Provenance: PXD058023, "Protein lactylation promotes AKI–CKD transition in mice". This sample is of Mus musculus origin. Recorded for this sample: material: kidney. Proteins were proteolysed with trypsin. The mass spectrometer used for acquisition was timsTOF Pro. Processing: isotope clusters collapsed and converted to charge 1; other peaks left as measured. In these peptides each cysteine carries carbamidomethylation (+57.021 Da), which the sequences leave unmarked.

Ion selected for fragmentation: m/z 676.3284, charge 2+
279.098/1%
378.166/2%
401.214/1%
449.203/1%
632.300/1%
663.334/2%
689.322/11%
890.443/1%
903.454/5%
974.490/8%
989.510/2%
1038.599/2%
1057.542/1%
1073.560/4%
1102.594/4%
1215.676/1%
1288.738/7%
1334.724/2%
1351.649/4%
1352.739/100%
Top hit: DYVAK[hydroxyisobutyryl]GEDVNR
Confidence: 90%
Close rivals: none in contention
Modified residues: hydroxyisobutyrylation on K5
Monoisotopic mass: 1350.6416 Da
Cleavages seen: 5 of 10
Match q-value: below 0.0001
Protein match: Myotrophin (Mtpn, P62774)
Species: Mus musculus
Neutral mass: 1350.642 Da
Peak assignments: 279.098 is b2+, 378.166 is b3+, 449.203 is b4+, 632.300 is y5+, 663.334 is b5+, 689.322 is y6+, 903.454 is y7+, 974.490 is y8+, 1073.560 is y9+, 1351.649 is parent+